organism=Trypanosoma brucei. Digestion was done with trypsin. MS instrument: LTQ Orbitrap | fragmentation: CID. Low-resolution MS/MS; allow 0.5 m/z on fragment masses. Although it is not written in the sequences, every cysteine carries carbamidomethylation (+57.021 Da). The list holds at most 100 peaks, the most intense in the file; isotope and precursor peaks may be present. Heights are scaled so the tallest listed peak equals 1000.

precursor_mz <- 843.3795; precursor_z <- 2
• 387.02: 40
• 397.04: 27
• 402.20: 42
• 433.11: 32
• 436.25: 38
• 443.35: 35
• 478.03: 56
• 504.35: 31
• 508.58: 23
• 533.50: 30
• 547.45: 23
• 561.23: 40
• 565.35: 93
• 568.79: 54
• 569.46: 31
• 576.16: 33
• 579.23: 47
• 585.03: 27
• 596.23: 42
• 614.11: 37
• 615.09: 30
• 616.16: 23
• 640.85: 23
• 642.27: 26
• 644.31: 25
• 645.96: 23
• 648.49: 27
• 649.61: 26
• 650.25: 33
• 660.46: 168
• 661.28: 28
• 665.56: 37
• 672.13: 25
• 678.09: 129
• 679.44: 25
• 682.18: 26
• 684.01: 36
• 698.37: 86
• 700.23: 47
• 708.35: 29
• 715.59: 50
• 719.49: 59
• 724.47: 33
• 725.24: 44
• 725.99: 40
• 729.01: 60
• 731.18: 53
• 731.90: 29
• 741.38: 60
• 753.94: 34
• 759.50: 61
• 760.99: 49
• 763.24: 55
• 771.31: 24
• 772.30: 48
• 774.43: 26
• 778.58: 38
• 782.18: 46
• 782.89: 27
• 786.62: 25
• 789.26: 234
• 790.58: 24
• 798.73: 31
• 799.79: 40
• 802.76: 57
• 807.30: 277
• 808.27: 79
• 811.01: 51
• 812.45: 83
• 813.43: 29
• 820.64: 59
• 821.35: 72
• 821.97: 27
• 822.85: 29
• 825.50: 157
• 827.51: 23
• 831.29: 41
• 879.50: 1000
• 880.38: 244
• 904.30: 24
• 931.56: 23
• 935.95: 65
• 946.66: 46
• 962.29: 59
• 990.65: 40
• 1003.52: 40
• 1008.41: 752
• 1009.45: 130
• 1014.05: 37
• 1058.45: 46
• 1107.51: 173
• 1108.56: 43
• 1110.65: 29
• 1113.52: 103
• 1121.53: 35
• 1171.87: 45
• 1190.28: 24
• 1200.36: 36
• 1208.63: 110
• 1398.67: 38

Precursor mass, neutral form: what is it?
1684.744 Da [(m/z − 1.00728) × 2].

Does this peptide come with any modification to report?
Yes. The peptide carries the following: oxidation on M2.

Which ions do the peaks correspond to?
402.20: y3 +INR | 565.35: y4 +Y | 725.24: y5 +C | 879.50: y7 +PG | 1008.41: y8 +E | 1107.51: y9 +V | 1208.63: y10 +T | 478.03: b4 | 579.23: b5 +T | 678.09: b6 +V | 807.30: b7 +E | 904.30: b8 +P | 1121.53: b10 +GC | 708.35: y5-NH3 | 561.23: b5-H2O | 660.46: b6-H2O | 789.26: b7-H2O | 650.25: a6 | 661.28: b6-H2O isotope | 808.27: b7 isotope | 880.38: y7 isotope | 1009.45: y8 isotope | 1108.56: y9 isotope

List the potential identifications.
GM[Oxidation]CLTVEPGCYINR
Confidence: 99%

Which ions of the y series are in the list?
y3, y4, y5, y7, y8, y9 and y10.

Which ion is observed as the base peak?
Assignment for m/z 879.50: y7, i.e. the last 7 residues (PGCYINR), charge 1+.

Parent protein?
Xaa-Pro dipeptidase (Tb09.211.4330, Q38D78), residues 397 to 410.

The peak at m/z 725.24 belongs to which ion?
m/z 725.24: y5, the last 5 residues (CYINR), charge 1+.